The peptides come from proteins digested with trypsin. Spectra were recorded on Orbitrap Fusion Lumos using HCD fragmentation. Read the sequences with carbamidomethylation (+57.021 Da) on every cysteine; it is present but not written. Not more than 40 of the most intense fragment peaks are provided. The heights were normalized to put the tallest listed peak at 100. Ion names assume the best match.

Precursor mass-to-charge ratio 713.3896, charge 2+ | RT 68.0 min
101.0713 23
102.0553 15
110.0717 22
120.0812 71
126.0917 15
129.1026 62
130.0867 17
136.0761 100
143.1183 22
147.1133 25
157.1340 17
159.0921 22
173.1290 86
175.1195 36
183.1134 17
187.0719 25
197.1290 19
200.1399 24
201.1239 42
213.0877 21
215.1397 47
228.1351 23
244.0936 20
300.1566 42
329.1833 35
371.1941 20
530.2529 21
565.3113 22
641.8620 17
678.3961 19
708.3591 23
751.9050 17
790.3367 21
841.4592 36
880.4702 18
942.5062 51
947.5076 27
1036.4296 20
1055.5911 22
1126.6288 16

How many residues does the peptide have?
13 residues in total.

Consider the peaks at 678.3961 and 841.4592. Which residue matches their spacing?
That is a gap of 163.0631, so it matches tyrosine (Y) (residue mass 163.0633).

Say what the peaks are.
ion	m/z
y1	175.12
y5	565.31
y6	678.40
y7	841.46
y8	942.51
y9	1055.59
y10	1126.63
b2	187.07
b3	300.16
b4	371.19
int GIG	228.14
imm E	102.06
imm Y	136.08

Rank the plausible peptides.
  GEIALTYIYGIGR 99%

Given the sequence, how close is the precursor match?
Against the calculated m/z of 713.3905, the error is -1.2 ppm.